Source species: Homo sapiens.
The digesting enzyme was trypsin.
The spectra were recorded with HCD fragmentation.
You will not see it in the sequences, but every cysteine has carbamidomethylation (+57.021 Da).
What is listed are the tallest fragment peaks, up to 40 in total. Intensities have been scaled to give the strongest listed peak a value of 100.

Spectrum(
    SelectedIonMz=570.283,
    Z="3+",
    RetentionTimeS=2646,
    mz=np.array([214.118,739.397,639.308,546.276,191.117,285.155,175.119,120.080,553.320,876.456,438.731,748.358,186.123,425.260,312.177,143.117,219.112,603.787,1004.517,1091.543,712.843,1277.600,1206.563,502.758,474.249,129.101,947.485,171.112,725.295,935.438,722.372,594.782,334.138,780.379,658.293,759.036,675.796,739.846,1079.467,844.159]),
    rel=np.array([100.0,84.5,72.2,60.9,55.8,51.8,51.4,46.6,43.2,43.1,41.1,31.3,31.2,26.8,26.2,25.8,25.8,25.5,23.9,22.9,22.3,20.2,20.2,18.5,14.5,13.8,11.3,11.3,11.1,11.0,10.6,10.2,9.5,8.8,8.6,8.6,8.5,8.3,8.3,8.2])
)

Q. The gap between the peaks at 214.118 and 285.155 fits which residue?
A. The peaks are 71.037 apart, matching alanine (A) with residue mass 71.037.

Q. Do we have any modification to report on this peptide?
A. Yes, it is modified: carbamylation on the N-terminus.

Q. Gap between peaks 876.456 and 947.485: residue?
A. Measured gap 71.029 versus residue mass 71.037: a match to alanine (A).

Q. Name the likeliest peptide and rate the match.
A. (carb)-GIAFADSGAHWQLHR
ID confidence: 99%

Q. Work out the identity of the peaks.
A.
m/z 175.119: y1
m/z 312.177: y2
m/z 425.260: y3
m/z 553.320: y4
m/z 739.397: y5
m/z 876.456: y6
m/z 438.731: y6^2
m/z 947.485: y7
m/z 474.249: y7^2
m/z 1004.517: y8
m/z 502.758: y8^2
m/z 1091.543: y9
m/z 546.276: y9^2
m/z 1206.563: y10
m/z 603.787: y10^2
m/z 1277.600: y11
m/z 639.308: y11^2
m/z 712.843: y12^2
m/z 748.358: y13^2
m/z 214.118: b2
m/z 285.155: b3
m/z 722.372: y5-NH3
m/z 594.782: y10-H2O^2
m/z 739.846: y13-NH3^2
m/z 186.123: a2
m/z 191.117: int AF-CO
m/z 219.112: int AF
m/z 334.138: int FAD
m/z 120.080: imm. F

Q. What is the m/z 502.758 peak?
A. m/z 502.758 is due to y8^2, that is, the last 8 residues (GAHWQLHR), charge 2+.

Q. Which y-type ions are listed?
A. y1, y2, y3, y4, y5, y6, y7, y8, y9, y10, y11, y12 and y13.

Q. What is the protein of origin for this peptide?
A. Steroid 17-alpha-hydroxylase/17,20 lyase (CYP17A1, P05093), residues 111 to 125.